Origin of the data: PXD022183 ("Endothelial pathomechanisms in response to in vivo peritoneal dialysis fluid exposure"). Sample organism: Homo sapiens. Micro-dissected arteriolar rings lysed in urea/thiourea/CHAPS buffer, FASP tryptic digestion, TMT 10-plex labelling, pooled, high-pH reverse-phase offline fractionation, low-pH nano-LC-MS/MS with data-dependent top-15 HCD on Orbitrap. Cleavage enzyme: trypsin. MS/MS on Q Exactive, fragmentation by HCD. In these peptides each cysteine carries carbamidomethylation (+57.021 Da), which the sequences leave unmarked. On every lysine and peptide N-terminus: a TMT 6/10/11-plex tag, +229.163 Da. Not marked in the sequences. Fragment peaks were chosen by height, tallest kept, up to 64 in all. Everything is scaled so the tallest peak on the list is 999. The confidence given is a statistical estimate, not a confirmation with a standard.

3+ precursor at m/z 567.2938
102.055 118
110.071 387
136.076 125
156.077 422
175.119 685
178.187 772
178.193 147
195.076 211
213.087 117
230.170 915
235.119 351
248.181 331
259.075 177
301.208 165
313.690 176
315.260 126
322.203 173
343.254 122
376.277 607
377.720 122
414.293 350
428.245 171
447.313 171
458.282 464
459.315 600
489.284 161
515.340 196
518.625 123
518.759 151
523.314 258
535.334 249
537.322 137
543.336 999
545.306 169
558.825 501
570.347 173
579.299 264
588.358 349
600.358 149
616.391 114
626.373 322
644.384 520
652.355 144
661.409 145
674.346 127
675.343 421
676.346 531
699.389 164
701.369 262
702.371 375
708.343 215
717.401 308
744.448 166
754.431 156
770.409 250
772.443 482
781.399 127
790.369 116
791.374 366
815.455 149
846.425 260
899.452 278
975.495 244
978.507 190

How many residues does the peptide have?
10 residues long.

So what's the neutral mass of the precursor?
The calculation (m/z − 1.00728) × 3 returns 1698.860 Da.

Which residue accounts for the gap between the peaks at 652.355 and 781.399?
A residue mass of 129.043, that of glutamate (E), matches the observed gap of 129.044.

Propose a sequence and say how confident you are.
1. ALETQM(ox)EEM(ox)K [99%]

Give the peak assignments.
102.055 is imm E; 230.170 is whole tag; 301.208 is b1; 376.277 is y1; 414.293 is b2; 459.315 is y2-CH4SO; 515.340 is a3; 523.314 is y2; 543.336 is b3; 588.358 is y3-CH4SO; 616.391 is a4; 626.373 is b4-H2O; 644.384 is b4; 652.355 is y3; 717.401 is y4-CH4SO; 744.448 is a5; 754.431 is b5-H2O; 772.443 is b5; 781.399 is y4